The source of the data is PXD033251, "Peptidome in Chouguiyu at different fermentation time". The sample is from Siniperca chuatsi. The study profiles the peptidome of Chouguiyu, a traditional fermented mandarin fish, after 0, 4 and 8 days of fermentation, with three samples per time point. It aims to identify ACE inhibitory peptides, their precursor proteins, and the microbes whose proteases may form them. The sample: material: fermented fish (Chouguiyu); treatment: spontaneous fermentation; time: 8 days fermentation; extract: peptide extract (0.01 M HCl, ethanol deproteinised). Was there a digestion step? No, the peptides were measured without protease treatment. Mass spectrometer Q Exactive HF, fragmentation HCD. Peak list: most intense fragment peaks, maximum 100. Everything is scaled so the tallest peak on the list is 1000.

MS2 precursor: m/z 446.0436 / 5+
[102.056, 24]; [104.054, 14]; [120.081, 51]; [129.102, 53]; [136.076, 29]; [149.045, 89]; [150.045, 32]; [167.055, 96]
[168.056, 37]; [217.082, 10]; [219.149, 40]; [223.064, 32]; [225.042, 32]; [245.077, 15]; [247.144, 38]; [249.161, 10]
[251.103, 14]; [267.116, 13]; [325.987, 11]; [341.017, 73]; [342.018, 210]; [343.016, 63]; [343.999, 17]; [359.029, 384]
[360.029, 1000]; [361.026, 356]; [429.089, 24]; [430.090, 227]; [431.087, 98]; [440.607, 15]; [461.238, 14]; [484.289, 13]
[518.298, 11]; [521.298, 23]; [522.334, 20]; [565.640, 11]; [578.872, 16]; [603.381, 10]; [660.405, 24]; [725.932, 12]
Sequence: FVVDADEMYLKGKLVKKEGG [90%]
Chemical formula: C101H164N24O30S; Mass error: +2.3 ppm; Share of listed intensity explained: 10%; Bonds covered: 8 of 19; Precursor neutral mass: 2225.182 Da; Order not fixed by the main ion series: F1-V2, V3-D4, D6-E7, K11-V15, K16-G20
Matched peaks:
| m/z | ion |
|---|---|
| 518.298 | y5 |
| 522.334 | y10(2+) |
| 578.872 | y11(2+) |
| 660.405 | y12(2+) |
| 440.607 | y12(3+) |
| 725.932 | y13(2+) |
| 484.289 | y13(3+) |
| 565.640 | y15(3+) |
| 247.144 | b2 |
| 461.238 | b4 |
| 219.149 | a2 |
| 102.056 | imm E |
| 104.054 | imm M |
| 120.081 | imm F |
| 136.076 | imm Y |